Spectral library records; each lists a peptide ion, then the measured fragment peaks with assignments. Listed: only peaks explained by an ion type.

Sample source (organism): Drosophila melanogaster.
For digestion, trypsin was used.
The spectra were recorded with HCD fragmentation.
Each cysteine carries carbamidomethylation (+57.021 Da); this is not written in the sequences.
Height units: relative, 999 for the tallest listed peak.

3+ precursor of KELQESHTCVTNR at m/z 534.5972
(101.072 141) = imm. Q
(101.108 86) = a1
(102.056 72) = imm. E
(110.072 541) = imm. H
(112.087 82) = imm. R-17
(158.093 80) = y1-17
(175.119 262) = y1
(225.099 178) = int. SH
(240.135 348) = b2-18
(241.119 272) = b2-17
(242.151 182) = int. LQ
(258.109 98) = int. QE
(258.145 137) = b2
(353.182 131) = int. ELQ-18
(371.193 136) = int. ELQ
(371.229 70) = b3
(390.211 351) = y3
(435.207 77) = y7-18(2+)
(444.212 119) = y7(2+)
(478.722 97) = y8-18(2+)
(487.728 109) = y8(2+)
(489.279 412) = y4
(528.922 137) = precursor-17(3+)
(543.244 82) = y9-18(2+)
(607.276 204) = y10-18(2+)
(607.769 232) = y10-17(2+)
(628.331 97) = b5
(649.311 814) = y5
(663.818 91) = y11-18(2+)
(664.317 100) = y11-18(2+) isotope
(672.823 344) = y11(2+)
(698.342 93) = b6-17
(715.364 142) = b6
(728.339 269) = y12-18(2+)
(732.344 81) = y6-18
(737.341 264) = y12(2+)
(750.359 999) = y6
(887.419 219) = y7
(974.451 334) = y8
(1086.470 75) = y9-17
(1103.494 238) = y9
(1231.560 91) = y10
Est. probability: 0.99

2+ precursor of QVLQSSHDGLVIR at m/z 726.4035
(101.072 301) = a1
(110.072 403) = imm. H
(175.120 650) = y1
(200.140 952) = a2
(210.124 214) = b2-18
(228.135 659) = b2
(341.220 384) = b3
(370.246 172) = y3-17
(557.379 780) = y5
(612.840 245) = y11(2+)
(672.408 371) = y6
(717.399 383) = precursor-18(2+)
(809.468 391) = y7
(896.498 527) = y8
(983.531 999) = y9
(1111.589 528) = y10
(1224.676 688) = y11
Est. probability: 0.99

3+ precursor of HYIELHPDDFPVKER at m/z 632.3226
(110.072 999) = imm. H
(120.081 75) = imm. F
(136.076 167) = imm. Y
(175.120 235) = y1
(251.152 53) = int. LH
(273.136 268) = a2
(301.131 266) = b2
(328.115 130) = int. PDD
(397.205 64) = b6(2+)
(406.200 70) = int. YIE
(493.279 56) = int. IELH
(543.259 158) = b4
(551.783 240) = y9(2+)
(560.758 72) = b9(2+)
(620.310 68) = y10(2+)
(656.343 297) = b5
(765.409 93) = a6
(775.451 223) = y6
(793.403 153) = b6
(797.920 123) = y13(2+)
(879.450 115) = y14(2+)
(890.478 160) = y7
(1005.504 95) = y8
(1102.558 560) = y9
Est. probability: 0.99